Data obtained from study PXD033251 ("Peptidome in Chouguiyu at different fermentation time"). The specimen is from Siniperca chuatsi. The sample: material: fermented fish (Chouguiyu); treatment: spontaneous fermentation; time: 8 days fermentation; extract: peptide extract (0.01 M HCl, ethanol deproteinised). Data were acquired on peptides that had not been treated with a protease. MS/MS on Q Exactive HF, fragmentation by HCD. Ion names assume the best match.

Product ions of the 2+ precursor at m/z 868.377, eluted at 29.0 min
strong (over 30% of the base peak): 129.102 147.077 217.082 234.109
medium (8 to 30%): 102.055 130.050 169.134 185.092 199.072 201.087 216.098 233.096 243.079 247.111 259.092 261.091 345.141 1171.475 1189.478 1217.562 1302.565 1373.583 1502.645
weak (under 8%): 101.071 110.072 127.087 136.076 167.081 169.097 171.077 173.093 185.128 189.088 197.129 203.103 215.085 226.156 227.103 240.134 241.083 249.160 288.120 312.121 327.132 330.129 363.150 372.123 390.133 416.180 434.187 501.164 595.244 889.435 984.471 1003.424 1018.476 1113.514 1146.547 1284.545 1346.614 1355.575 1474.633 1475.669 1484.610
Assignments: 147.077 y1; 234.109 y2; 363.150 y3; 434.187 y4; 889.435 y8; 1018.476 y9; 1146.547 y10; 1217.562 y11; 1346.614 y12; 1475.669 y13; 261.091 b2; 390.133 b3; 1003.424 b8; 1189.478 b10; 595.244 b10++; 1302.565 b11; 1373.583 b12; 1502.645 b13; 130.050 y1-NH3; 216.098 y2-H2O; 217.082 y2-NH3; 345.141 y3-H2O; 416.180 y4-H2O; 243.079 b2-H2O; 372.123 b3-H2O; 501.164 b4-H2O; 1171.475 b10-H2O; 1284.545 b11-H2O; 1355.575 b12-H2O; 1484.610 b13-H2O; 102.055 a1; 233.096 a2; 173.093 int(EA-CO); 185.128 int(IA); 201.087 int(EA); 241.083 int(EE-H2O); 259.092 int(EE); 288.120 int(AES); 312.121 int(EEA-H2O); 330.129 int(EEA); 101.071 Q immonium
Candidates:
1) EMEEAQERADIAESQ (0.99)
Chemical formula: C68H110N20O31S | Calculated mass: 1734.7367 Da | Matched intensity: 74% | Bond coverage: 12 of 14 | Neutral mass: 1734.739 Da | Order taken from the database: E1-M2, A9-D10